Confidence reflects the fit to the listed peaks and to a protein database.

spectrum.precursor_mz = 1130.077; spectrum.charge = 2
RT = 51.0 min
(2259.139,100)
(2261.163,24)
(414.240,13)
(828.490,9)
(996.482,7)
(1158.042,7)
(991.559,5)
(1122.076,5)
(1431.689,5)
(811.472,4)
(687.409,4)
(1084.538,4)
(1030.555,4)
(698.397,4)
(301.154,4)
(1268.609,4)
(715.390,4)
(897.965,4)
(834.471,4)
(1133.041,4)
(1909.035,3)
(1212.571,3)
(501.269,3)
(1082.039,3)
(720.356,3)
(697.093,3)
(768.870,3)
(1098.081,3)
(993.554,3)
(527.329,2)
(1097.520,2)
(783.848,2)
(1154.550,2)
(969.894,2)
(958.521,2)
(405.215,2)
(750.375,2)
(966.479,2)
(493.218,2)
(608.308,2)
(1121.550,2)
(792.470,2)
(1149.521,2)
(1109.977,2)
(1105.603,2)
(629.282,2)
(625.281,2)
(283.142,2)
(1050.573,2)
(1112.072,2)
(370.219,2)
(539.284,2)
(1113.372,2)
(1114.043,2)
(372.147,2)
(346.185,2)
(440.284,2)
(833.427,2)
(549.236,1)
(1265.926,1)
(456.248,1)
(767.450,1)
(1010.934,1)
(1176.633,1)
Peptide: SGGVLISTLYGGASYLNLM[Oxidation]NGR, high
Modified residues: oxidation on M19
Theoretical neutral mass: 2258.1365 Da
Explained intensity: 26%
Backbone bonds with an ion: 13 of 21
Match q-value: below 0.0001
Protein: TonB-linked outer membrane protein, SusC/RagA family (SAMN05444388_11739, A0A1M5VFT2)
Residues: 877-898
Protein's organism: Flavobacterium johnsoniae
Measured neutral mass: 2258.139 Da
Order not shown by the fragments: S1-V4, S7-T8, N17-L18, N20-R22
What each peak is:
- 283.14: b4-H2O
- 301.15: b4
- 346.19: y3
- 414.24: b5
- 493.22: y4
- 527.33: b6
- 687.41: a8
- 715.39: b8
- 720.36: y6
- 828.49: b9
- 833.43: y7
- 991.56: b10
- 996.48: y8
- 1030.56: b11-H2O
- 1098.08: prec-CH4SO^2
- 1105.60: b12
- 1121.55: prec-NH3^2
- 1154.55: y10
- 1176.63: b13
- 1268.61: y12
- 1431.69: y13

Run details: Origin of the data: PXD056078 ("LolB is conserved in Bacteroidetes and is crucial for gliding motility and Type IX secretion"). Species: Flavobacterium johnsoniae. Protease: trypsin. What were the spectra measured on? timsTOF Pro.